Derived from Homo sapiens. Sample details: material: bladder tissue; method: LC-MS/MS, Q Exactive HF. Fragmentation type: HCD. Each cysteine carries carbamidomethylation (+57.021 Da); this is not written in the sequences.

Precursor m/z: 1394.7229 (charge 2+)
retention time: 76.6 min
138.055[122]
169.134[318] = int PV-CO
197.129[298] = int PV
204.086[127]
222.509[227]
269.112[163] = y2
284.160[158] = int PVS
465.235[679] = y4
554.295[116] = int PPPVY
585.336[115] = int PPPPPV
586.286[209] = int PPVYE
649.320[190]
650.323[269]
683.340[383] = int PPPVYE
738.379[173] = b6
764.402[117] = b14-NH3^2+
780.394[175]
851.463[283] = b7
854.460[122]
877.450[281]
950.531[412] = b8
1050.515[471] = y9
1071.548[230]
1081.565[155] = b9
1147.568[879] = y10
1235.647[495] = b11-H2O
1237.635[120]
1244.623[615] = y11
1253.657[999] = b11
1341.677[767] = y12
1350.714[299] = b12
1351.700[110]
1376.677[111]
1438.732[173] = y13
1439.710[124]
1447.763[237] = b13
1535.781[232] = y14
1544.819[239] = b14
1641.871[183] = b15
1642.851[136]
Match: TKEELHLVMTAPPPPPPPVYEPVSY (very high, 99%)
Modified residues: none; Calculated mass: 2787.4193 Da; Mass error: +4.3 ppm; Matched intensity: 80%; Backbone bonds with an ion: 12 of 24; Protein: Ezrin (EZR, P15311); Protein's organism: Homo sapiens; Precursor neutral mass: 2787.431 Da